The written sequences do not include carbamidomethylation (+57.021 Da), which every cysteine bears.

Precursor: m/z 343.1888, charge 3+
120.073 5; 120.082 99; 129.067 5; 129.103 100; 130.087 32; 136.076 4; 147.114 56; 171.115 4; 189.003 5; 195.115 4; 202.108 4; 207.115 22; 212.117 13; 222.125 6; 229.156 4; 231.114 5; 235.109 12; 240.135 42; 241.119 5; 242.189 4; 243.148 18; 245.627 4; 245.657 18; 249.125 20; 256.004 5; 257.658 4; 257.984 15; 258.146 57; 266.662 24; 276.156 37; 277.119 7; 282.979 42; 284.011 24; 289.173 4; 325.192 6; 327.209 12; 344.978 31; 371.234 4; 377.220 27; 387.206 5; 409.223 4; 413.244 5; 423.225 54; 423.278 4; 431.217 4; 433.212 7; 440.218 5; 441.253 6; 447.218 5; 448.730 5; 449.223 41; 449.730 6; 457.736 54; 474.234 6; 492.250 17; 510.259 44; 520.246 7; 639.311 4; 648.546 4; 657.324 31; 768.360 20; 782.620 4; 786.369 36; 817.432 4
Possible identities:
* IKEFSFEK: 0.80
* LKEFSFEK: 0.20
Precursor neutral mass: 1026.545 Da
Annotation (top candidate): imm. F = 120.082 | y1-H2O = 129.103 | y1-NH3 = 130.087 | y1 = 147.114 | int. FS-CO = 207.115 | y3^2 = 212.117 | int. FS = 235.109 | b2 = 242.189 | int. EF-CO = 249.125 | y2-H2O = 258.146 | y2 = 276.156 | int. EF = 277.119 | b3 = 371.234 | y3 = 423.225 | y7-H2O^2 = 448.730 | y7-NH3^2 = 449.223 | y7^2 = 457.736 | y4-H2O = 492.250 | y4 = 510.259 | y5-H2O = 639.311 | y5 = 657.324 | y6-H2O = 768.360 | y6 = 786.369

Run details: The sample was sourced from Homo sapiens. Ion dissociation was performed by HCD.